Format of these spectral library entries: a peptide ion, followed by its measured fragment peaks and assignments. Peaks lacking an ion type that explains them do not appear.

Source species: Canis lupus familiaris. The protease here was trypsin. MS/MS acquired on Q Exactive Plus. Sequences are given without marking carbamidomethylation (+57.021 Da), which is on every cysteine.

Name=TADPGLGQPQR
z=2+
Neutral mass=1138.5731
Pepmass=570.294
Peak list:
mz=967.494, rel_int=9, annotation=y9+; mz=852.469, rel_int=100, annotation=y8+; mz=755.416, rel_int=61, annotation=y7+; mz=698.394, rel_int=25, annotation=y6+; mz=585.310, rel_int=83, annotation=y5+;
mz=555.275, rel_int=3, annotation=b6+; mz=528.288, rel_int=9, annotation=y4+; mz=453.245, rel_int=6, annotation=internal PGLGQ; mz=442.194, rel_int=3, annotation=b5+; mz=426.738, rel_int=60, annotation=y8++;
mz=418.226, rel_int=4, annotation=y8-NH3++; mz=400.230, rel_int=46, annotation=y3+; mz=303.178, rel_int=2, annotation=y2+; mz=288.119, rel_int=26, annotation=b3+; mz=270.109, rel_int=28, annotation=b3-H2O+;
mz=268.165, rel_int=13, annotation=internal PGL; mz=226.119, rel_int=7, annotation=internal QP; mz=213.087, rel_int=10, annotation=internal DP; mz=185.092, rel_int=12, annotation=internal DP-CO; mz=175.119, rel_int=19, annotation=y1+;
mz=173.092, rel_int=58, annotation=b2+; mz=171.113, rel_int=3, annotation=internal GL; mz=145.097, rel_int=75, annotation=a2+; mz=143.118, rel_int=3, annotation=internal GL-CO; mz=112.087, rel_int=2, annotation=Imm-R-NH3;
mz=101.071, rel_int=10, annotation=Imm-Q; mz=88.040, rel_int=2, annotation=Imm-D; mz=86.097, rel_int=14, annotation=Imm-L/I
END
Match confidence: very strong